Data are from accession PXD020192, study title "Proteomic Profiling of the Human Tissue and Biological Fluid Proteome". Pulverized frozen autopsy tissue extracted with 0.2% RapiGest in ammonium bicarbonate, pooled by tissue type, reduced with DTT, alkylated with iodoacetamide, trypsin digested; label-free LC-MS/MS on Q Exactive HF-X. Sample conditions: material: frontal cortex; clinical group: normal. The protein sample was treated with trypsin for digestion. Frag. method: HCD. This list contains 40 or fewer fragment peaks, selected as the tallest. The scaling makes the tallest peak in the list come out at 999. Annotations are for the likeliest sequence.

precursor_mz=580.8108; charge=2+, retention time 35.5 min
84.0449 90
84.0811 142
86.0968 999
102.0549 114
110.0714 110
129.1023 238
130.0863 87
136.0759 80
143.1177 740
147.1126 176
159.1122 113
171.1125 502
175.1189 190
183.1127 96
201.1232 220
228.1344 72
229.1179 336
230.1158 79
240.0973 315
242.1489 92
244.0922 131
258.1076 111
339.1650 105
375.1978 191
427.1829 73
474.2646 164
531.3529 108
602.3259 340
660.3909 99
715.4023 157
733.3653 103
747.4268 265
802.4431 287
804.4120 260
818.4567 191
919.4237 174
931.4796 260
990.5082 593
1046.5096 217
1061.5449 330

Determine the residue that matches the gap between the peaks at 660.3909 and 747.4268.
Taking the difference yields 87.0359, in agreement with serine (S), residue mass 87.0320.

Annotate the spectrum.
84.0449 imm. E-H2O; 84.0811 imm. K-NH3; 86.0968 imm. L/I; 102.0549 imm. E; 129.1023 y1-H2O; 130.0863 y1-NH3; 143.1177 a2; 147.1126 y1; 171.1125 b2; 228.1344 b3; 244.0922 int AGD; 531.3529 y5; 660.3909 y6; 747.4268 y7; 818.4567 y8; 990.5082 y10; 1061.5449 y11

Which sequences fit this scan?
VAGDASESALLK (very high)

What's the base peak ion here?
The peak at m/z 86.0968 is assigned to imm. L/I, which represents the immonium ion of leucine or isoleucine.

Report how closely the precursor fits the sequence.
The theoretical m/z is 580.8115, which gives an error of -1.2 ppm.

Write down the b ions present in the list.
b2 and b3.